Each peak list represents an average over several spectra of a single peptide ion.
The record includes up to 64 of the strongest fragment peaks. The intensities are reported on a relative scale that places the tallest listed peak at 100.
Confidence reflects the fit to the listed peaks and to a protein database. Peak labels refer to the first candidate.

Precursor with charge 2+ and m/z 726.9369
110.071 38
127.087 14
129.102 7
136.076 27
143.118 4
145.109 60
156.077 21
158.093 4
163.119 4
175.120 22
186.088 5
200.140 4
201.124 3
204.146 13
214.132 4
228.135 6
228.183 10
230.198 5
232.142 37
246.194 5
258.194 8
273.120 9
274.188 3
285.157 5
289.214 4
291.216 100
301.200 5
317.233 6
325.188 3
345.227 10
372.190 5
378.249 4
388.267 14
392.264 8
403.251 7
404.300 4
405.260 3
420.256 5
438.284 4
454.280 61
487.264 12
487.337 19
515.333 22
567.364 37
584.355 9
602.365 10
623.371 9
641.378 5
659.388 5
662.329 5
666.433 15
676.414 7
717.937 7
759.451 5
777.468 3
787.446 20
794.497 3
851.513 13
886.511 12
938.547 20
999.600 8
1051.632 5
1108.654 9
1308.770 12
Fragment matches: Imm-Y = 136.076; intact tag = 145.109; internal-GQ-CO = 158.093; internal-GQ = 186.088; internal-QV-CO = 200.140; internal-LS = 201.124; a1 = 204.146; internal-QV = 228.135; b1 = 232.142; internal-SGQ = 273.120; y1-NH3 = 274.188; internal-GQV = 285.157; y1 = 291.216; a2 = 317.233; b2 = 345.227; internal-SGQV = 372.190; y2 = 454.280; a4 = 487.337; b4 = 515.333; y3 = 567.364; b5-H2O = 584.355; b5 = 602.365; b6-H2O = 641.378; b6 = 659.388; y4 = 666.433; p-H2O(2+) = 717.937; a7 = 759.451; y5-NH3 = 777.468; b7 = 787.446; y5 = 794.497; y6 = 851.513; b8 = 886.511; y7 = 938.547; b9 = 999.600; y8 = 1051.632; y9 = 1108.654
Hits:
- (+144.10)-SLGLSGQVLYK(+144.10) (99%)
Mods: an iTRAQ 4-plex tag on the N-terminus and an iTRAQ 4-plex tag on K11; Protein's organism: Plasmodium falciparum; Residues the ladder does not order: none

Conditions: The analysed material came from Plasmodium falciparum. Fragmented using HCD.